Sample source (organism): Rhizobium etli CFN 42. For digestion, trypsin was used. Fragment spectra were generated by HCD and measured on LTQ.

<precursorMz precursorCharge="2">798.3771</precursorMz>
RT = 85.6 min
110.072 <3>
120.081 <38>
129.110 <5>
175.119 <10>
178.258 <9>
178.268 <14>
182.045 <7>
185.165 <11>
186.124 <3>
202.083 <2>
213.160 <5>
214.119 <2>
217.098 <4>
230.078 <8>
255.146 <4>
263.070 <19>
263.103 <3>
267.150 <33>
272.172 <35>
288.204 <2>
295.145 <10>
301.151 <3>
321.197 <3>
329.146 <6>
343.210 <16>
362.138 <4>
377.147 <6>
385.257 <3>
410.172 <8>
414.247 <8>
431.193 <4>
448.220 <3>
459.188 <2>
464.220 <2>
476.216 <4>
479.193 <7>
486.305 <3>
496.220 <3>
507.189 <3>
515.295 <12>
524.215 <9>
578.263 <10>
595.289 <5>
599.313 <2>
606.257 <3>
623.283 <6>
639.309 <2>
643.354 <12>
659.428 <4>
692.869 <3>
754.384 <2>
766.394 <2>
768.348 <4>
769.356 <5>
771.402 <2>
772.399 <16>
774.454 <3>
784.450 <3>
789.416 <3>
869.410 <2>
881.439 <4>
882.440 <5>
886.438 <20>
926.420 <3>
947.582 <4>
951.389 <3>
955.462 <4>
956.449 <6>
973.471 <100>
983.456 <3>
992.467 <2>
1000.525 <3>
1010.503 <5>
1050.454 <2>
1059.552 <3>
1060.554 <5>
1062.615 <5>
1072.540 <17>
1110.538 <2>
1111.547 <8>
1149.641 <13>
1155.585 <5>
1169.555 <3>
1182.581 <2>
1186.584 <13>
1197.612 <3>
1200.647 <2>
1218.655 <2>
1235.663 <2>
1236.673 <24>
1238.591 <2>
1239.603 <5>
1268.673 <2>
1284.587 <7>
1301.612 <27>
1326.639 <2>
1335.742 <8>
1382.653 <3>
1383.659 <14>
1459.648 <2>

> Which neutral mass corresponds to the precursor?
(m/z − 1.00728) × 2 = 1594.740 Da.

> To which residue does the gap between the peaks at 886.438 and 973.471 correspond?
A residue mass of 87.032, that of serine (S), matches the observed gap of 87.033.

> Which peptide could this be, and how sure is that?
FFDNVSNEQTAAPR (prob. 99%)

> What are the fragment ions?
imm(F) (120.081), y1 (175.119), NV-28 internal (186.124), SN internal (202.083), NV internal (214.119), DN internal (230.078), y2-17 (255.146), FD internal (263.103), a2 (267.150), y2 (272.172), b2 (295.145), NVS internal (301.151), DNV internal (329.146), y3 (343.210), FDN internal (377.147), b3 (410.172), y4 (414.247), SNEQ internal (459.188), FDNV internal (476.216), a4 (496.220), b4-17 (507.189), y5 (515.295), b4 (524.215), a5 (595.289), b5-17 (606.257), b5 (623.283), y6 (643.354), y7-18 (754.384), y7 (772.399), y8-17 (869.410), y8 (886.438), y9-18 (955.462), y9-17 (956.449), y9 (973.471), y10 (1072.540), y11-17 (1169.555), y11 (1186.584), y12-17 (1284.587), y12 (1301.612)

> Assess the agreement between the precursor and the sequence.
Calculation gives m/z 798.3761, hence an error of +1.3 ppm.